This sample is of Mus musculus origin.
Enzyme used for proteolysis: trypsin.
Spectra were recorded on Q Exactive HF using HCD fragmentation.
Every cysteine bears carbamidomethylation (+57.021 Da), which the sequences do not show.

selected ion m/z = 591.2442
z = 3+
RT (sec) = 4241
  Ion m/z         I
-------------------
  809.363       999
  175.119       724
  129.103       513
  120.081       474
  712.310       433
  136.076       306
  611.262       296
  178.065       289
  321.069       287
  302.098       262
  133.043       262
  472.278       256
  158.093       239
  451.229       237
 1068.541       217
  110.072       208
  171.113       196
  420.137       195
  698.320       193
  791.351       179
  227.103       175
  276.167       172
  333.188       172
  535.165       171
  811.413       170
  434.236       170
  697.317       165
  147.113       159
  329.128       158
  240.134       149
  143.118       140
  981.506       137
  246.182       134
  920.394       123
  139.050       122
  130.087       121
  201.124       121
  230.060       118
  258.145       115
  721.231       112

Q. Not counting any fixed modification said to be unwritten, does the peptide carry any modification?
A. No, nothing to report.

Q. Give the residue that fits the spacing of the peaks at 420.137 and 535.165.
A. The gap comes to 115.028. The residue that fits is aspartate (D), residue mass 115.027.

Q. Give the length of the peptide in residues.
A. Number of residues: 14.

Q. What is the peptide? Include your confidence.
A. CCVDEGLEPTCFER
Confidence: 99%
Not ruled out: none found

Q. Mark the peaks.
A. 175.119 y1 | 451.229 y3 | 611.262 y4 | 712.310 y5 | 809.363 y6 | 321.069 b2 | 420.137 b3 | 535.165 b4 | 721.231 b6 | 158.093 y1-NH3 | 791.351 y6-H2O | 920.394 y7-H2O | 133.043 a1 | 143.118 int(GL-CO) | 171.113 int(GL) | 227.103 int(EP) | 302.098 int(DEG) | 120.081 Imm-F

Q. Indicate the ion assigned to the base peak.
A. m/z 809.363, ion y6, the last 6 residues (PTCFER), charge 1+.

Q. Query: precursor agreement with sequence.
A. The calculated value is m/z 591.2410, and the resulting error is +5.4 ppm.

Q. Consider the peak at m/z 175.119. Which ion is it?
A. Peak m/z 175.119 -> y1: the last residue (R), charge 1+.